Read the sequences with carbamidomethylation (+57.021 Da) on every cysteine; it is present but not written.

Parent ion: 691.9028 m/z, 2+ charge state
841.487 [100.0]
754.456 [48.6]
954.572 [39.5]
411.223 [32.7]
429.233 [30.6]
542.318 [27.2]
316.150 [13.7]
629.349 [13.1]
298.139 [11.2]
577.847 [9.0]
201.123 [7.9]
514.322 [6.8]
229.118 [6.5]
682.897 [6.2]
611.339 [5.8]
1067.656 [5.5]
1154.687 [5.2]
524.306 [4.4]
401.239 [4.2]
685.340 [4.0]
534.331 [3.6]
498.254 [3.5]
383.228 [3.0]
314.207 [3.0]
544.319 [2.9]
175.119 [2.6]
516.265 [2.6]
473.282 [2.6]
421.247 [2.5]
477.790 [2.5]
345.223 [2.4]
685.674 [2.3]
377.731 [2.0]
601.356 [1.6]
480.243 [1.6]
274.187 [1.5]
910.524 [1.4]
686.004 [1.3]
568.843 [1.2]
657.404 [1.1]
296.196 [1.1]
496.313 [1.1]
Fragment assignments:
- 175.119: y1
- 274.187: y2
- 345.223: y3
- 473.282: y4
- 544.319: y5
- 657.404: y6
- 754.456: y7
- 377.731: y7 2+
- 841.487: y8
- 421.247: y8 2+
- 954.572: y9
- 477.790: y9 2+
- 1067.656: y10
- 534.331: y10 2+
- 1154.687: y11
- 577.847: y11 2+
- 229.118: b2
- 316.150: b3
- 429.233: b4
- 542.318: b5
- 629.349: b6
- 910.524: b9
- 568.843: y11-H2O 2+
- 298.139: b3-H2O
- 411.223: b4-H2O
- 524.306: b5-H2O
- 611.339: b6-H2O
- 201.123: a2
- 401.239: a4
- 514.322: a5
- 601.356: a6
- 682.897: parent-H2O 2+
- 296.196: LSL-H2O internal
- 314.207: LSL internal
Peptide candidates:
1. DLSLISPLAQAVR (prob. 99%)
Elemental formula: C61H107N17O19 | Monoisotopic mass: 1381.7929 Da | Bond coverage: 11 of 12 | Precursor neutral mass: 1381.791 Da | Order taken from the database: D1-L2

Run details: The sample: run type: standard. Fragmentation used: HCD. Material: synthetic peptides.